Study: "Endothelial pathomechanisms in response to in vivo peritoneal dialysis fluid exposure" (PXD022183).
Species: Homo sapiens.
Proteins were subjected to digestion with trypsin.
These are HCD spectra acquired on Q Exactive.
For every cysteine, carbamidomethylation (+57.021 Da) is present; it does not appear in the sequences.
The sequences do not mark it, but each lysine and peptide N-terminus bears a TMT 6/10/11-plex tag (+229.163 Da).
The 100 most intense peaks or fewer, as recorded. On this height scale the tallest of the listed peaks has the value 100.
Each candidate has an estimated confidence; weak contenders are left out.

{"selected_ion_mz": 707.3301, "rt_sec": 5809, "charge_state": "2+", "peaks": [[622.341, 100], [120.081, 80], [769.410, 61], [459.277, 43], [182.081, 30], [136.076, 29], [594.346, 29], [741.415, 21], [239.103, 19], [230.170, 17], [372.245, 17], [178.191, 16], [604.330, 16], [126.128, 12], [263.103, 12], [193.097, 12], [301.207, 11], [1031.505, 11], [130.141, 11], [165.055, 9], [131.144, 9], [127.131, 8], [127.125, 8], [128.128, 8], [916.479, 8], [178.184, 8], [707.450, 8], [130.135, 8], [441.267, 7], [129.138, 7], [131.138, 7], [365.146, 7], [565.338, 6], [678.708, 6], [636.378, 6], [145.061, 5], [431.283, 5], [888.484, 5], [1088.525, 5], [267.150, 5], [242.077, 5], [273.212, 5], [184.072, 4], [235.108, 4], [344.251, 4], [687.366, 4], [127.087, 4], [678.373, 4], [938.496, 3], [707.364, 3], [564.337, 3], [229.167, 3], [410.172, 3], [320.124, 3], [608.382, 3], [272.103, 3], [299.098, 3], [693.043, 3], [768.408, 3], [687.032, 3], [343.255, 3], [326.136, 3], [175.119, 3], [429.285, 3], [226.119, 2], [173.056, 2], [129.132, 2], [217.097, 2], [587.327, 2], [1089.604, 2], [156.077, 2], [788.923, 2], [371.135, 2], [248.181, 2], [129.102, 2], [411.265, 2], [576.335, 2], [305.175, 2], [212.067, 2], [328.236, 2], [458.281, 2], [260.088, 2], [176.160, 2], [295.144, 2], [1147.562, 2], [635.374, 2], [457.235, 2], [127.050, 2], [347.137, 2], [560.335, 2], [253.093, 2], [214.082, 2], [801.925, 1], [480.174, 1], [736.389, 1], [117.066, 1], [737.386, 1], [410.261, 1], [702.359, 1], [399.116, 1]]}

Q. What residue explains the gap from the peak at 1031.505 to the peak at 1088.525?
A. That is a gap of 57.020, so it matches glycine (G) (residue mass 57.021).

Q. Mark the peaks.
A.
y1 +Y: 182.08
y2 +G: 239.10
y3 +S: 326.14
b1 +A: 301.21
b2 +A: 372.25
b3 +S: 459.28
b4 +Y: 622.34
b5 +F: 769.41
b6 +F: 916.48
b7 +D: 1031.51
b8 +G: 1088.53
y4-H2O: 365.15
y5-H2O: 480.17
b3-H2O: 441.27
b4-H2O: 604.33
a1: 273.21
a2: 344.25
a3: 431.28
a4: 594.35
a5: 741.42
a6: 888.48
int GS-CO: 117.07
int GS-H2O: 127.05
int GS: 145.06
int DG: 173.06
int FD-CO: 235.11
int DGS-H2O: 242.08
int DGS: 260.09
int FD: 263.10
int FF-CO: 267.15
int FF: 295.14
int FDG: 320.12
int FFD: 410.17
F immonium: 120.08
Y immonium: 136.08
tag ion: 230.17
reporter: 126.13
reporter: 127.13
reporter: 127.13
reporter: 128.13
reporter: 129.13
reporter: 129.14
reporter: 130.14
reporter: 130.14
reporter: 131.14
reporter: 131.14

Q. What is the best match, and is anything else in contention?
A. AASYFFDGSGY (99%)